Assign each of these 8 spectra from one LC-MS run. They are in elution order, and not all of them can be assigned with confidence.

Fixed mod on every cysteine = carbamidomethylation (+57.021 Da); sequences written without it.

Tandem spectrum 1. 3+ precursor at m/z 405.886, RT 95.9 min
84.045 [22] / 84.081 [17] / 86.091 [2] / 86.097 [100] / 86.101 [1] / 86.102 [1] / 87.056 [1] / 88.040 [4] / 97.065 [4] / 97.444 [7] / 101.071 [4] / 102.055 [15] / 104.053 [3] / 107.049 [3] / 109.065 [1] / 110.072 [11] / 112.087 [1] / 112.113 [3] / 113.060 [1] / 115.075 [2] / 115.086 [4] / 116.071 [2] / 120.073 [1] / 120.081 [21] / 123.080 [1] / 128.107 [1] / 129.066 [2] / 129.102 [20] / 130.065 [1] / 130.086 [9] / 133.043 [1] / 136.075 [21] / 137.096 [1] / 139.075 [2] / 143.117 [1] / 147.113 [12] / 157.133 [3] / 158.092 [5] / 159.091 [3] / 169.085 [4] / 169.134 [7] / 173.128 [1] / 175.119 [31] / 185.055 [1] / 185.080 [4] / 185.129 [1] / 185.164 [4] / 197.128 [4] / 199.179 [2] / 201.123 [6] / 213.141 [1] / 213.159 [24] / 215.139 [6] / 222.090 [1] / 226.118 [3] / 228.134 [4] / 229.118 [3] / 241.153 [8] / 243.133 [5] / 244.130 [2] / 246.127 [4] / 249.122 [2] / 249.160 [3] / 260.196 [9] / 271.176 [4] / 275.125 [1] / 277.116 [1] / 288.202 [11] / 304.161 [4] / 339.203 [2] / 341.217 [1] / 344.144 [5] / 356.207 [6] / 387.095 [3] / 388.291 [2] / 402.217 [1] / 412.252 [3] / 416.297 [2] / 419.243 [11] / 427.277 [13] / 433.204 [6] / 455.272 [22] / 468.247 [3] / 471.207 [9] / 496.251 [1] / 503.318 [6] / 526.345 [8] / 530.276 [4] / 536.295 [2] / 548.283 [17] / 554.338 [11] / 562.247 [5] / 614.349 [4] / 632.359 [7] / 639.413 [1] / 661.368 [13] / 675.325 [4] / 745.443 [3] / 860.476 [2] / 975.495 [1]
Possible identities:
1. AGVLAQLEEER via the M+1 peak 98%
Source protein: Myosin-14 (Myh14, Q6URW6)
Protein positions: 793-803
Assignments: immonium E-H2O (84.05); immonium L/I (86.10); a2 (101.07); immonium E (102.06); immonium R-NH3 (112.09); b2 (129.07); y1-NH3 (158.09); y1 (175.12); b3 (228.13); y2 (304.16); b4 (341.22); b5 (412.25); y3 (433.20); y4 (562.25); y5 (675.33)

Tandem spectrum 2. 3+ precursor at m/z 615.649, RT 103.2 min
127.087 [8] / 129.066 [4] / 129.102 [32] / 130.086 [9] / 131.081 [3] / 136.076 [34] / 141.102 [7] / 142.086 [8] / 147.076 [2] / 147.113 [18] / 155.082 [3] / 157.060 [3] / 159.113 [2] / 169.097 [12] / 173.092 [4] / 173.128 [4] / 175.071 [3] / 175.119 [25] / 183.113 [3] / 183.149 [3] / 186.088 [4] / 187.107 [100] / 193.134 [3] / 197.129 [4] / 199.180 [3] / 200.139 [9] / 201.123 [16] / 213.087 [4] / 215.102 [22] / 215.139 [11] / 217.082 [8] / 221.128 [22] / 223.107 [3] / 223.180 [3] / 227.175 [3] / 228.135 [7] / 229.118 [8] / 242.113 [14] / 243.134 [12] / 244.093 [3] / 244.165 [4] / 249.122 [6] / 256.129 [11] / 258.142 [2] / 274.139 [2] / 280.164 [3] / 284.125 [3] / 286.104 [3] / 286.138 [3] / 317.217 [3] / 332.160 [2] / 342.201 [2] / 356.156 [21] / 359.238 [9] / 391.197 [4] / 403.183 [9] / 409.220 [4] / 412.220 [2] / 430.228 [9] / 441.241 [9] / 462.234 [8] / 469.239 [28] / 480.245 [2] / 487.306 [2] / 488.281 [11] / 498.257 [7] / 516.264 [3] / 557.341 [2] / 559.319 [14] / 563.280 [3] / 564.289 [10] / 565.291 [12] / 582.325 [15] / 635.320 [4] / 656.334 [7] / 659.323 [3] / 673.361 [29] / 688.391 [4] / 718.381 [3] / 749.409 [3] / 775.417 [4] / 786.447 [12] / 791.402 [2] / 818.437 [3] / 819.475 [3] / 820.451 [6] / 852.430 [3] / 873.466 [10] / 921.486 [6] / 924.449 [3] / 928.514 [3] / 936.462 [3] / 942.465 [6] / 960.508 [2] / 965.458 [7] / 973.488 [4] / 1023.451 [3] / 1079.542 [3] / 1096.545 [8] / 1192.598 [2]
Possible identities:
1. (+26.02)-SQNIITDSSSLNAEAIR 90%
Source protein: Spectrin beta chain, non-erythrocytic 1 (Sptbn1, Q62261)
Protein positions: 1548-1564
Assignments: y1 (175.12); b2 (242.11); y5++ (280.16); b3 (356.16); y3 (359.24); a4 (441.24); b4 (469.24); y4 (488.28); y5 (559.32); b5-NH3 (565.29); b5 (582.33); y6-NH3 (656.33); y6 (673.36); y7 (786.45); y9 (960.51)

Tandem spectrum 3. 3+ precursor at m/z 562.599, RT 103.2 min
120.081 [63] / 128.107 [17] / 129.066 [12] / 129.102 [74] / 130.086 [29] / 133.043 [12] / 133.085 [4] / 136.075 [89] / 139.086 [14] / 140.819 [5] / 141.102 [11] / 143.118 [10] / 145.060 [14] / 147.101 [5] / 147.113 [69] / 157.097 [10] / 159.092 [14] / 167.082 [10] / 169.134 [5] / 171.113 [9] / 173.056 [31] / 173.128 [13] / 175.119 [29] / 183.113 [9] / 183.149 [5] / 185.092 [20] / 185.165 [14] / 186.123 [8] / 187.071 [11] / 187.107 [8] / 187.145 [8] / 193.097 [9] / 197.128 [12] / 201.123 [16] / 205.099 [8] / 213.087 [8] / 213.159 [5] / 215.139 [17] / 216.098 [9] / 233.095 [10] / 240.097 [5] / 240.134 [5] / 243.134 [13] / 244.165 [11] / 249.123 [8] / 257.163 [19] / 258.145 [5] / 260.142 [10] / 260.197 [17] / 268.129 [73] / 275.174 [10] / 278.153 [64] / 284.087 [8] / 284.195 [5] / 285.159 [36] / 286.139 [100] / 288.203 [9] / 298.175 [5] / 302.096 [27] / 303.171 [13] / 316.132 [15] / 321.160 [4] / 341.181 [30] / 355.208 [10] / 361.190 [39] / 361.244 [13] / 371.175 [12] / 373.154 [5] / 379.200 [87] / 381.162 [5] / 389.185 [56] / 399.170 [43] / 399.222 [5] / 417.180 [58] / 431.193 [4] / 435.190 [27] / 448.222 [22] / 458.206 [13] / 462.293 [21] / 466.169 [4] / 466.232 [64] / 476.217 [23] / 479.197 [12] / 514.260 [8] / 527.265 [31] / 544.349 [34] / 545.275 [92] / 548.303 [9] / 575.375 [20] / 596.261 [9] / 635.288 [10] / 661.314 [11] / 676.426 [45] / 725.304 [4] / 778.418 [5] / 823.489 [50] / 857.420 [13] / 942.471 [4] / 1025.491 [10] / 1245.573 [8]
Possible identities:
1. (+42.01)-LCYVGYNIEQEQK 40%
2. anything else 60%
Assignments: a1 (128.11); y1-H2O (129.10); y1-NH3 (130.09); immonium C(cam) (133.04); immonium Y (136.08); y1 (147.11); y2-H2O (257.16); y2-NH3 (258.15); y2 (275.17); b2 (316.13); b3 (479.20); y4-H2O (514.26); b5 (635.29); y5 (661.31); b8 (1025.49)

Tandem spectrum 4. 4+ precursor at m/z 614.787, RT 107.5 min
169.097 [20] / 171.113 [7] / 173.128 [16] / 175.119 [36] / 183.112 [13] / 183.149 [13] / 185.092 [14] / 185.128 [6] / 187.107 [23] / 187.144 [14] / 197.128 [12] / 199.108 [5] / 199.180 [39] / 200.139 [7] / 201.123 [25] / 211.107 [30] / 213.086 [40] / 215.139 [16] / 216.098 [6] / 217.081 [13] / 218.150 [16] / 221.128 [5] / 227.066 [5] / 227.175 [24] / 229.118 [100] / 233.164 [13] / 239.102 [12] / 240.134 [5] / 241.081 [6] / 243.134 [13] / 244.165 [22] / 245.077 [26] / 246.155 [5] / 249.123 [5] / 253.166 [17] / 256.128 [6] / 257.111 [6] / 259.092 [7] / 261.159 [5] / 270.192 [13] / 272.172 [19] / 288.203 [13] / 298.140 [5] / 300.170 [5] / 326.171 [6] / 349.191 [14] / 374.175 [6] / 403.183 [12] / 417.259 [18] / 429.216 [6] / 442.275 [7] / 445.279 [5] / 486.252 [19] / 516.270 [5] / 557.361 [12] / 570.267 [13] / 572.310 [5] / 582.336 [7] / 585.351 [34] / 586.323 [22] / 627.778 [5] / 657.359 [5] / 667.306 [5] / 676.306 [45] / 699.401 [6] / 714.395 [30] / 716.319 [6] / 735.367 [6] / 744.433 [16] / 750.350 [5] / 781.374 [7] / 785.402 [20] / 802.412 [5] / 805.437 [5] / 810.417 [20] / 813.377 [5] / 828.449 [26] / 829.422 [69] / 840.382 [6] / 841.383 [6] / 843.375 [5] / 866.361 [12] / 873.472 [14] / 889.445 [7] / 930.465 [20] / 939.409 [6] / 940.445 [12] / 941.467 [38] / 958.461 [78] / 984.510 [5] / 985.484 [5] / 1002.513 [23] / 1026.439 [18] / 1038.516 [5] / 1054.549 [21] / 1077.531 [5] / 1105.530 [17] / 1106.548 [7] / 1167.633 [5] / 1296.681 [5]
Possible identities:
1. LRFPAEDEFPDLSSHNN(+0.98)HMAK 55%
2. LRFPAEDEFPDLSSHN(+0.98)NHMAK 40%
Source protein: Creatine kinase B-type (Ckb, Q04447)
Protein positions: 12-32
Assignments, taking the likeliest candidate: y2-H2O (200.14); y2-NH3 (201.12); y2 (218.15); b2-NH3 (253.17); b2 (270.19); internal-PAE (298.14); internal-PDL (326.17); y3 (349.19); internal-DLSS (403.18); b3 (417.26); y4 (486.25); y10++ (570.27); b5 (585.35); y11++ (627.78); y12-H2O++ (667.31); y12++ (676.31); b6 (714.40); b7 (829.42); a8 (930.47); y8 (939.41); b8-H2O (940.45); b8 (958.46); y9 (1026.44); a9 (1077.53); b9 (1105.53)

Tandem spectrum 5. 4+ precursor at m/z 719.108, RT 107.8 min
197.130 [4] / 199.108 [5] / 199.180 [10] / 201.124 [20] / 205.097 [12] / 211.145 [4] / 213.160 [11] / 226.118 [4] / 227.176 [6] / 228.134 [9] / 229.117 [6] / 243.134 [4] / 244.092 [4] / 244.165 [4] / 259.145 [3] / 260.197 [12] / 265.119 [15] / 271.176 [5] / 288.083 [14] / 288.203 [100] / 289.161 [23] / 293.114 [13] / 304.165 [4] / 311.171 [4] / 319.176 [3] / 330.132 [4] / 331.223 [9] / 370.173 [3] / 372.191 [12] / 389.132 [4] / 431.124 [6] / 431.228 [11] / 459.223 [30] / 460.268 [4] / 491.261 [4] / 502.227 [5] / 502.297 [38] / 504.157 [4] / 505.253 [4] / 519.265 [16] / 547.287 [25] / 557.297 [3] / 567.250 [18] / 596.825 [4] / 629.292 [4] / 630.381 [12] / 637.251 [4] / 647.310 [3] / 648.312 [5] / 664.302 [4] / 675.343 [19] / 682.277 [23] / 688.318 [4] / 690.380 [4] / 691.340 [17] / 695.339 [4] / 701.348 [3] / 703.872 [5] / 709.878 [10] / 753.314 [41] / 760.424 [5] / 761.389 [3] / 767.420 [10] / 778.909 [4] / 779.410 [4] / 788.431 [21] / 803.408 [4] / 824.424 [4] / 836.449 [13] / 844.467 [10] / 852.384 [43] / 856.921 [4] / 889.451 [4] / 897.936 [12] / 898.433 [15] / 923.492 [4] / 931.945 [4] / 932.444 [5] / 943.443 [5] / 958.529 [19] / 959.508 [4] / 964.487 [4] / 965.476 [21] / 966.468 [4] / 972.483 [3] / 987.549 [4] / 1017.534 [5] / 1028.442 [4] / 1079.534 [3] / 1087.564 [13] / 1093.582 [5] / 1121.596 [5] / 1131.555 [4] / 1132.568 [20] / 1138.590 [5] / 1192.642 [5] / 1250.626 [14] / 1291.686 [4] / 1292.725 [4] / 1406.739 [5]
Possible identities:
1. SPGQLQRPTGVAVDTN(+0.98)GDIIVADYDNR via the M+1 peak 90%
Source protein: Tripartite motif-containing protein 3 (Trim3, Q9R1R2)
Protein positions: 529-555
Assignments: internal-GVA (228.13); internal-N(+0.98)GD (288.08); y2 (289.16); b4 (370.17); internal-DTN(+0.98)G (389.13); y4 (567.25); b12++ (596.83); y5 (682.28); b14++ (703.87); y6 (753.31); b7 (767.42); b16-NH3++ (803.41); y7 (852.38); b18++ (897.94); b18++ isotope (898.43); y8 (965.48); b22-NH3++ (1087.56); b11 (1121.60); y21++ (1131.56); b12 (1192.64); b14 (1406.74)

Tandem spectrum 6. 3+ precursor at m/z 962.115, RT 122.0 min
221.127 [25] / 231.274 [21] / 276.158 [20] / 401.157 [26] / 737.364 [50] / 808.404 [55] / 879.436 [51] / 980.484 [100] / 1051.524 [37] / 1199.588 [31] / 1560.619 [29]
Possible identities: unidentified

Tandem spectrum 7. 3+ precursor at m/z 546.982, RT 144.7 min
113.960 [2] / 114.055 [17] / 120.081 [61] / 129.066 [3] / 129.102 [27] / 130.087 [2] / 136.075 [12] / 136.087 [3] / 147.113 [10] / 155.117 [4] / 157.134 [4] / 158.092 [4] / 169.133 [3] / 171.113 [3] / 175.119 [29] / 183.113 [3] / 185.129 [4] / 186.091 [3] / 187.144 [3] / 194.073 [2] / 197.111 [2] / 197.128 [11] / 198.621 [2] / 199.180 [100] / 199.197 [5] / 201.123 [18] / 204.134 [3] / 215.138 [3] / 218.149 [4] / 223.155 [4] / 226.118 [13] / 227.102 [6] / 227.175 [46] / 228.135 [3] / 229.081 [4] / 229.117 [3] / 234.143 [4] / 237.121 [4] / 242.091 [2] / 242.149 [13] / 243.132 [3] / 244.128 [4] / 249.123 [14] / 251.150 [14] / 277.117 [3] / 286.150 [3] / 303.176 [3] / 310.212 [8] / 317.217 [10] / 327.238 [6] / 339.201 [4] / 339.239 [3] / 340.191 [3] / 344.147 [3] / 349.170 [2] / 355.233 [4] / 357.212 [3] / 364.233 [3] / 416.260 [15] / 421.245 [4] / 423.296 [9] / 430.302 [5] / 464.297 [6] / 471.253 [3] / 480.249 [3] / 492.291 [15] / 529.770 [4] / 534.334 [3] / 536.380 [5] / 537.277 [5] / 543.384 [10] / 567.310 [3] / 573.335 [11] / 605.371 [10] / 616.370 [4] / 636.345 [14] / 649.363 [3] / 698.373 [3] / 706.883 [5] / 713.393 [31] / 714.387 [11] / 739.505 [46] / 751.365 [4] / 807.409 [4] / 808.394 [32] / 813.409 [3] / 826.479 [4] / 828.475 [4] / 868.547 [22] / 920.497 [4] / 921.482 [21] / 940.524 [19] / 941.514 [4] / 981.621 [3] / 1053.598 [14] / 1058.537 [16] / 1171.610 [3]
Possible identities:
1. ILAGILHLGN(+0.98)VGFASR 99%
Source protein: Unconventional myosin-Va (Myo5a, Q99104)
Protein positions: 328-343
Assignments: immonium F (120.08); y1-NH3 (158.09); y1 (175.12); a2 (199.18); b2 (227.18); internal-LAG (242.15); a4 (327.24); b4 (355.23); internal-ILH (364.23); y10++ (529.77); y5 (537.28); y6 (636.35); y14-NH3++ (698.37); y14++ (706.88); y7 (751.37); y8 (808.39); y9 (921.48); y10 (1058.54); y11 (1171.61)

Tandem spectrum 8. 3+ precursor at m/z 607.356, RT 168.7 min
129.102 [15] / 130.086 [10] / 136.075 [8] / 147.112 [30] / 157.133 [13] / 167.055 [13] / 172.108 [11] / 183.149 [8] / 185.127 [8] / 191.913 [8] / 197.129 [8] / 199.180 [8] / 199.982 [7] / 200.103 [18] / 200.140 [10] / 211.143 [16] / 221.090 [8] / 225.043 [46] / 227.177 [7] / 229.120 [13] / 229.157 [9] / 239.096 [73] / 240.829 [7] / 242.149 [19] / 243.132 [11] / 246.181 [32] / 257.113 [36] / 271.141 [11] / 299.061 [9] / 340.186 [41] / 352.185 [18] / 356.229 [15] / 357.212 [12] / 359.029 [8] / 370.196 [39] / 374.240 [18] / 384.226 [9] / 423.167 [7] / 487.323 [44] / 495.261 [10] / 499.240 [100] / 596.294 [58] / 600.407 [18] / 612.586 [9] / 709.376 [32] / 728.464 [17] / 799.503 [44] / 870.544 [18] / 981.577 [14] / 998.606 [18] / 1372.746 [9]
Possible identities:
1. (+26.02)-ETLEPLIQAAQLLQVK 90%
Source protein: Unconventional myosin-Va (Myo5a, Q99104)
Protein positions: 1740-1755
Assignments: y1-H2O (129.10); y1-NH3 (130.09); y1 (147.11); internal-QA-CO (172.11); internal-PL-CO (183.15); internal-LI-CO (199.18); internal-QA (200.10); internal-PL (211.14); internal-LI (227.18); a2 (229.12); y2-NH3 (229.16); internal-IQ (242.15); internal-LE (243.13); y2 (246.18); b2 (257.11); internal-QAA (271.14); internal-LEP (340.19); b3-H2O (352.19); y3-H2O (356.23); y3-NH3 (357.21); b3 (370.20); y3 (374.24); internal-IQAA (384.23); y4 (487.32); b4 (499.24); b5 (596.29); y5 (600.41); b6 (709.38); y6 (728.46); y7 (799.50); y8 (870.54); y9-NH3 (981.58); y9 (998.61)

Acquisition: The sample was sourced from Mus musculus. Conditions of this sample: material: whole brain lysate immunoprecipitate; treatment: anti-Gαo IP, GDP; dose: 100 µM nucleotide; extract: gel plug in-gel tryptic digest. For digestion, trypsin was used. Fragmentation by HCD; spectra measured on Q Exactive Plus.